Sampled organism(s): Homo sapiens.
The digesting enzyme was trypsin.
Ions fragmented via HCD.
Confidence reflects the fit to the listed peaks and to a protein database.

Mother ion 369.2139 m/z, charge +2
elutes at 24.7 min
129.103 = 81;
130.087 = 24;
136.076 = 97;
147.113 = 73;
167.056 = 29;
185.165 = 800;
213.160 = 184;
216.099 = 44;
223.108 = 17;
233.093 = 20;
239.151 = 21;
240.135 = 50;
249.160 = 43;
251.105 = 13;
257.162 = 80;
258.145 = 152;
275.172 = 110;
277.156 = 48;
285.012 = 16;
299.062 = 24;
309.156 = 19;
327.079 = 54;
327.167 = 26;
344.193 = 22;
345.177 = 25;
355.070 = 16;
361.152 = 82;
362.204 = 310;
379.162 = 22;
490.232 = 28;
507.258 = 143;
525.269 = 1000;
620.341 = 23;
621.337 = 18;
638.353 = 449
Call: VLYSQK - 0.95
PTMs: none
Chemical formula: C34H56N8O10
Monoisotopic mass: 736.4119 Da
Intensity explained: 93%
Cleavages seen: 5 of 5
Observed mass: 736.413 Da
Order not fixed by the main ion series: none
Explained peaks:
129.103 = 81 y1-H2O;
130.087 = 24 y1-NH3;
136.076 = 97 imm. Y;
147.113 = 73 y1;
167.056 = 29 ?;
185.165 = 800 a2;
213.160 = 184 b2;
216.099 = 44 internal SQ;
223.108 = 17 internal YS-CO;
233.093 = 20 internal YS-H2O;
239.151 = 21 ?;
240.135 = 50 ?;
249.160 = 43 internal LY-CO;
251.105 = 13 internal YS;
257.162 = 80 y2-H2O;
258.145 = 152 y2-NH3;
275.172 = 110 y2;
277.156 = 48 internal LY;
285.012 = 16 ?;
299.062 = 24 ?;
309.156 = 19 ?;
327.079 = 54 ?;
327.167 = 26 ?;
344.193 = 22 y3-H2O;
345.177 = 25 y3-NH3;
355.070 = 16 ?;
361.152 = 82 internal YSQ-H2O;
362.204 = 310 y3;
379.162 = 22 internal YSQ;
490.232 = 28 ?;
507.258 = 143 y4-H2O;
525.269 = 1000 y4;
620.341 = 23 y5-H2O;
621.337 = 18 ?;
638.353 = 449 y5